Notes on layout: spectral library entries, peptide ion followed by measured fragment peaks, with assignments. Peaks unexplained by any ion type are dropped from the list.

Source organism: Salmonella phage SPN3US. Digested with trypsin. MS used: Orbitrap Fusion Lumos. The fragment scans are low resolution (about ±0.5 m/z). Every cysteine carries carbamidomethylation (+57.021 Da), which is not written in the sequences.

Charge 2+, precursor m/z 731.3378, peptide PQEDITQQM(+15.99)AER
(175.19; 0.27) <y1>; (198.22; 0.33) <a2>; (226.16; 1.00) <b2>; (287.15; 0.10) <y2-NH3>; (304.31; 0.09) <y2>;
(338.27; 0.07) <b3-NH3>; (355.23; 0.42) <b3>; (356.23; 0.10) <b3 13C>; (375.17; 0.11) <y3>; (440.29; 0.08) <y7(2+)>;
(452.20; 0.08) <b4-H2O>; (453.19; 0.14) <b4-NH3>; (470.21; 0.52) <b4>; (522.27; 0.15) <y4>; (555.34; 0.17) <a5>;
(583.34; 0.19) <b5>; (632.53; 0.08) <y5-H2O>; (650.30; 0.18) <y5>; (666.37; 0.09) <b6-H2O>; (722.66; 0.27) <precursor-H2O(2+)>;
(778.38; 0.17) <y6>; (879.42; 0.51) <y7>; (880.25; 0.11) <y7 13C>; (992.62; 0.18) <y8>; (1107.58; 0.19) <y9>;
(1236.59; 0.23) <y10>
How sure: confident